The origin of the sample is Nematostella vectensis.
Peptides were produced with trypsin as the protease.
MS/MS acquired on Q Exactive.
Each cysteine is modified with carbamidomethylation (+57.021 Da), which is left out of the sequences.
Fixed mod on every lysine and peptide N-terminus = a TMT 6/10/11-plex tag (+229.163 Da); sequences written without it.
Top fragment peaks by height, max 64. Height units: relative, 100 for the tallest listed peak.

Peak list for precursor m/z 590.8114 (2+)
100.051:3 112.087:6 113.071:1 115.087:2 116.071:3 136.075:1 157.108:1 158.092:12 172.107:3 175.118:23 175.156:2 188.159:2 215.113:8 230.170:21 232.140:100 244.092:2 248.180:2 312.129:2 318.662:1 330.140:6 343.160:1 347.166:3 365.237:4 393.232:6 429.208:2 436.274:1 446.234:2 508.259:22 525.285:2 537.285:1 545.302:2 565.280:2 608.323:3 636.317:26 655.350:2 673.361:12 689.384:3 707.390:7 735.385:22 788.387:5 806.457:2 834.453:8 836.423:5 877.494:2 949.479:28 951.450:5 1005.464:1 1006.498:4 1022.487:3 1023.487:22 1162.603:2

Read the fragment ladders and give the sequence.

With a charge of 2+, the precursor at m/z 590.8114 amounts to 1179.608 Da as a neutral molecule.

y ladder as read from the C-terminus, with water plus a proton (19.018) as the base:
y1 175.118: +156.100 = R
y2 232.140: +57.022 = G
y3 347.166: +115.026 = D
y4 446.234: +99.068 = V
y5 545.302: +99.068 = V
y6 673.361: +128.059 = Q
y7 788.387: +115.026 = D
Gap between the last y ion and the whole peptide (MH+): 392.23 = Y with the terminal +229.16

Reading the b ions from the N-terminus, with a proton (1.007) as the start:
b1 393.232: +392.225 = Y with the terminal +229.16
b2 508.259: +115.027 = D
b3 636.317: +128.058 = Q
b4 735.385: +99.068 = V
b5 834.453: +99.068 = V
b6 949.479: +115.026 = D
b7 1006.498: +57.019 = G
The whole peptide (MH+ - H2O) lies 156.11 above the last b ion, matching R

YDQVVDGR is the matched peptide, and its calculated mass is 1179.609 Da.

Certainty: very high, 99%
Assignments:
175.118 y1
232.140 y2
347.166 y3
446.234 y4
545.302 y5
673.361 y6
788.387 y7
393.232 b1
508.259 b2
636.317 b3
735.385 b4
834.453 b5
949.479 b6
1006.498 b7
157.108 y1-H2O
158.092 y1-NH3
215.113 y2-NH3
330.140 y3-NH3
429.208 y4-NH3
655.350 y6-H2O
365.237 a1
608.323 a3
707.390 a4
806.457 a5
244.092 int(DQ)
343.160 int(DQV)
112.087 imm. R-NH3
136.075 imm. Y
230.170 cleaved tag